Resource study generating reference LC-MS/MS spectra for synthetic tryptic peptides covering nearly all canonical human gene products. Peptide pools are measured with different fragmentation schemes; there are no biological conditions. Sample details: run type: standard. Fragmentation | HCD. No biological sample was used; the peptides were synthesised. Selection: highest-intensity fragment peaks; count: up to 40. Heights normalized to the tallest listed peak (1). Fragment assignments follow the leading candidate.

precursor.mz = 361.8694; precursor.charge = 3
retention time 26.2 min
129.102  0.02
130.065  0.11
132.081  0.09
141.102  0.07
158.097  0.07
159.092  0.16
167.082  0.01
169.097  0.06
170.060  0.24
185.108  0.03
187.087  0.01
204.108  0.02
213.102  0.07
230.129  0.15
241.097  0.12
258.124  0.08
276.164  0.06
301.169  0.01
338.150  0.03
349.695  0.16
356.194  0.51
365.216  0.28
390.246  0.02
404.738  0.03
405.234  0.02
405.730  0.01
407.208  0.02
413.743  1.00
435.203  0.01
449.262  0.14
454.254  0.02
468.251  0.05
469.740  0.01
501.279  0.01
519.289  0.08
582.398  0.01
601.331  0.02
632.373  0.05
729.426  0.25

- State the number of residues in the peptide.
  9 amino acid residues.

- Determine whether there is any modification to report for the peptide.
  No, none.

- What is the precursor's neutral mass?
  1082.586 Da, found by subtracting 1.00728 from the m/z and multiplying the difference by 3.

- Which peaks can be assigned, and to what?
  413.743 = y7++; 356.194 = precursor-NH3+++; 365.216 = y6++; 729.426 = y6; 159.092 = imm W; 230.129 = a2; 449.262 = y8++; 258.124 = b2; 519.289 = y4; 141.102 = AP-CO internal; 276.164 = y7+++; 169.097 = AP internal; 632.373 = y5; 404.738 = y7-H2O++; 405.234 = y7-NH3++; 390.246 = y3; 129.102 = y1-H2O; 501.279 = y4-H2O

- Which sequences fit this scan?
    WAPPLERSK - firm